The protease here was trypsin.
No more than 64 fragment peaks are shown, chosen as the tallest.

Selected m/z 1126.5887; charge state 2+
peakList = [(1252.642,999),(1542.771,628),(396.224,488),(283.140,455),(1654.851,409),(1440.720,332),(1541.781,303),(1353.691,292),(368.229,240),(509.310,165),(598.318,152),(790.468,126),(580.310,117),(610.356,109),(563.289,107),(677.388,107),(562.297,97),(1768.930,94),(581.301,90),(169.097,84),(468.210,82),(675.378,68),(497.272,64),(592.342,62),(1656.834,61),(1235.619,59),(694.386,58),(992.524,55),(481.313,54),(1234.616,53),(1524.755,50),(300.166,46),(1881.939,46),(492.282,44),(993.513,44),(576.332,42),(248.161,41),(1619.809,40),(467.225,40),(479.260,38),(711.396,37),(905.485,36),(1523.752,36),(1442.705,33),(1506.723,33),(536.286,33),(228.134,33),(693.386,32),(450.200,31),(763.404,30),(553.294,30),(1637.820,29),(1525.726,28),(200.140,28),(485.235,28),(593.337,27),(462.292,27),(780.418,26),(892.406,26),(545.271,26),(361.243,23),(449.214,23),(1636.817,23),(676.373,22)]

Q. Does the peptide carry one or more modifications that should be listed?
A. Negative.

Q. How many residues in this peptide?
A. It contains 21 residues.

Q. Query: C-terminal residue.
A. K, lysine.

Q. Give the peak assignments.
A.
169.097	internal-PA
200.140	internal-NI-CO
228.134	internal-NI
248.161	y2
283.140	internal-PAN
361.243	y3
396.224	internal-PANI
462.292	y4
467.225	b5-H2O
468.210	b5-NH3
485.235	b5
509.310	internal-PANII
576.332	y5
580.310	b6-H2O
598.318	b6
610.356	internal-PANIIT
677.388	y6
693.386	b7-H2O
711.396	b7
790.468	y7
905.485	y8
992.524	y9
1234.616	y11-H2O
1235.619	y11-NH3
1252.642	y11
1353.691	y12
1440.720	y13
1523.752	y14-H2O
1524.755	y14-NH3
1541.781	y14
1637.820	y15-NH3
1654.851	y15

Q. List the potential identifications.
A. TTPANIITSTPYSDLTNTLTK
Confidence: 99%

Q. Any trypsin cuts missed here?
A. None present.